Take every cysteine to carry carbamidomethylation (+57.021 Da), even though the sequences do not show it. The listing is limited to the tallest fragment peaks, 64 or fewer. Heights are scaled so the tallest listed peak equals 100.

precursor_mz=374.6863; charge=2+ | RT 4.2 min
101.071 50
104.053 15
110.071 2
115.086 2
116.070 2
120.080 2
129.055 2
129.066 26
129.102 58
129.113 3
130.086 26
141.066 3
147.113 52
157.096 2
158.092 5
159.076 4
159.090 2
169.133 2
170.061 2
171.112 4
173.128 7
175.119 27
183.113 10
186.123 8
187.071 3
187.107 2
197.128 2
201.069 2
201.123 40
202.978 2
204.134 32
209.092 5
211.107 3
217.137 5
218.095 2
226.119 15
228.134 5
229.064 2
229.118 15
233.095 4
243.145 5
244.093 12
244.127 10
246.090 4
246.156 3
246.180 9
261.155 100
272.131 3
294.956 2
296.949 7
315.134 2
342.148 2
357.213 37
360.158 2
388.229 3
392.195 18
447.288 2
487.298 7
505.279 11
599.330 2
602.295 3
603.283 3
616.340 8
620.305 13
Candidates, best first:
#1 QDLMGGK: 55%
#2 GADLMNK: 45%
More than one sequence is compatible with the scan.
Labelled peaks, taking the likeliest candidate: a1 at 101.071; imm. M at 104.053; y1-H2O at 129.102; y1-NH3 at 130.086; y1 at 147.113; y2-H2O at 186.123; y2-NH3 at 187.107; int. DL-CO at 201.123; y2 at 204.134; int. DL at 229.118; y3-H2O at 243.145; b2 at 244.093; y3-NH3 at 244.127; int. MGG at 246.090; y3 at 261.155; int. DLM at 360.158; y4 at 392.195; y5 at 505.279; y6-H2O at 602.295; y6-NH3 at 603.283; y6 at 620.305

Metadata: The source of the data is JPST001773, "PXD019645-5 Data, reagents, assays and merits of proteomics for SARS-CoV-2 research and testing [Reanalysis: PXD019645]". Proteolysis was carried out with trypsin. Instrument used: Orbitrap Fusion Lumos.